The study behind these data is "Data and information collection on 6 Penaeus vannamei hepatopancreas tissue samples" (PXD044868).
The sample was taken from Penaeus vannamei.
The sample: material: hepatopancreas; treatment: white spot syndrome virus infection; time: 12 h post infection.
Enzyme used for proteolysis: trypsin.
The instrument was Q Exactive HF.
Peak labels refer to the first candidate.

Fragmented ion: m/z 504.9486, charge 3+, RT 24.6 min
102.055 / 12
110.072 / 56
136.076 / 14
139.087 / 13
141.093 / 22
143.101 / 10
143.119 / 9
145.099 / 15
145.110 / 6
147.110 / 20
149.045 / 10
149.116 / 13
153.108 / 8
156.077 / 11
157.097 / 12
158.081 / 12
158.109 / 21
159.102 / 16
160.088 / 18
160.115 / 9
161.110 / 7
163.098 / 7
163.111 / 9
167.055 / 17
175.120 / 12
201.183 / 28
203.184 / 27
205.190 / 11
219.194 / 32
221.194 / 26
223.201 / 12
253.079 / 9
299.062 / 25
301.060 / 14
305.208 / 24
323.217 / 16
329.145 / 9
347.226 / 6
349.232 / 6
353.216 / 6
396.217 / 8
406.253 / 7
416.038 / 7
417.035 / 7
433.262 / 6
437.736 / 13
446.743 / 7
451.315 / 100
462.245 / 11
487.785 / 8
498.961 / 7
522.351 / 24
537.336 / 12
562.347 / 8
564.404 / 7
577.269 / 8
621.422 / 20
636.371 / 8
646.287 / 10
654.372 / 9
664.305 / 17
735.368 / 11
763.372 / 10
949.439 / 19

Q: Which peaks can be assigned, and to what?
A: [(451.315, "y1"), (621.422, "y3"), (949.439, "b8"), (664.305, "b5"), (136.076, "imm. Y"), (102.055, "imm. E"), (763.372, "b6"), (646.287, "b5-H2O"), (577.269, "b4"), (564.404, "y2")]

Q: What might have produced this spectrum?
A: YRQESVEGLK(+304.21) (0.99)